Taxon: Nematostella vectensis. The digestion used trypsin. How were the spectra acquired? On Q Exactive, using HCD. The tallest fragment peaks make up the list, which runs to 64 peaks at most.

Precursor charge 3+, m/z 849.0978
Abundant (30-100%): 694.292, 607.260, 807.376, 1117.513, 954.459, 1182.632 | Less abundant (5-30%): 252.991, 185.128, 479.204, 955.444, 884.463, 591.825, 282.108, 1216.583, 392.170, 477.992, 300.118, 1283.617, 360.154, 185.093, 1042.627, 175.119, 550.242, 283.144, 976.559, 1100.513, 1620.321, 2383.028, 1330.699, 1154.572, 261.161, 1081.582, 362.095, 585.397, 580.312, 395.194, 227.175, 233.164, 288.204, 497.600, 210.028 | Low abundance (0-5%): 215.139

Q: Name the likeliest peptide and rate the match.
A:
1. ALITDEQLLNAFVYFLSGASGC[Carbamidomethyl]R, 99%

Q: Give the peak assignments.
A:
ion	m/z
y(1)	175.119
b(2)	185.128
internal-IT	215.139
internal-LI	227.175
internal-FL-CO	233.164
internal-FL	261.161
y(3)	392.170
y(8)-H2O++	395.194
y(4)	479.204
y(5)	550.242
y(6)	607.260
y(7)	694.292
y(8)	807.376
b(8)	884.463
y(9)	954.459
y(10)	1117.513
b(11)	1182.632
y(11)	1216.583